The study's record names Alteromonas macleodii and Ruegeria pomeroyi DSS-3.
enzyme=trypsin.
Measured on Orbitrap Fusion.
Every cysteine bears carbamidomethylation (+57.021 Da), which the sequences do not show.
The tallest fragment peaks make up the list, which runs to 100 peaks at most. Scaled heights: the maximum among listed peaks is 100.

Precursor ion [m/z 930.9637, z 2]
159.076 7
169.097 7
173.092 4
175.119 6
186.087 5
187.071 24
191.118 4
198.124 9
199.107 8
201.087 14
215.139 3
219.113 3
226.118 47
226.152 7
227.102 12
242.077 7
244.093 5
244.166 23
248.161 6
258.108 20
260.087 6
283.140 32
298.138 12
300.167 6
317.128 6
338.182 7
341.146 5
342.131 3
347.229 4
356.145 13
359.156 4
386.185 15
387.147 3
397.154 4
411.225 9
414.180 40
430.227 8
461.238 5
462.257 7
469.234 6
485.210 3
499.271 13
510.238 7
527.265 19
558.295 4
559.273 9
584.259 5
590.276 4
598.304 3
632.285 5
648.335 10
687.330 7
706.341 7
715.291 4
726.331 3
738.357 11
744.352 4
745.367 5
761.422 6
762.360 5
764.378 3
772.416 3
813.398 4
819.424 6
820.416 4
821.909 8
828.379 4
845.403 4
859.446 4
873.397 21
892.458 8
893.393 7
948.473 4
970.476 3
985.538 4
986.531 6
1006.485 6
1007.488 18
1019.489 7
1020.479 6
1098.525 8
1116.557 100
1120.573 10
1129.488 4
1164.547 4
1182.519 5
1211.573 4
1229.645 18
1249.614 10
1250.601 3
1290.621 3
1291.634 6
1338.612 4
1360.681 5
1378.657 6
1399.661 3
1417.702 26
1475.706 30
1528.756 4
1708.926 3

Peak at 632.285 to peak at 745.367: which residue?
Gap: 113.082 | Match: leucine or isoleucine (L/I) | Residue mass: 113.084

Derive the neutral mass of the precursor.
It is 1859.913 Da, since (m/z − 1.00728) × 2 gives that value.

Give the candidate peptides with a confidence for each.
FAPQGMIPAELFEGEPK
Est. probability: 0.99

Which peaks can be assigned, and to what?
191.118 is a(2) | 219.113 is b(2) | 244.166 is y(2) | 283.140 is internal PQG | 298.138 is internal PAE | 317.128 is internal QGM | 411.225 is internal IPAE | 414.180 is internal PQGM | 430.227 is y(4) | 461.238 is internal AELF | 527.265 is internal PQGMI | 558.295 is internal PAELF | 559.273 is y(5) | 632.285 is b(6) | 687.330 is internal PAELFE | 706.341 is y(6) | 745.367 is b(7) | 764.378 is y(14)-H2O++ | 813.398 is y(15)-NH3++ | 819.424 is y(7) | 821.909 is y(15)++ | 948.473 is y(8) | 1116.557 is y(10) | 1229.645 is y(11) | 1360.681 is y(12) | 1417.702 is y(13)
Probably mixed in: GEAEPEEIDMLWDVTK (2+, m/z 931.43): 187.071 is b(2) | 248.161 is y(2) | 258.108 is b(3) | 347.229 is y(3) | 462.257 is y(4) | 648.335 is y(5) | 761.422 is y(6) | 892.458 is y(7) | 1007.488 is y(8) | 1120.573 is y(9) | 1249.614 is y(10) | 1378.657 is y(11) | 1475.706 is y(12)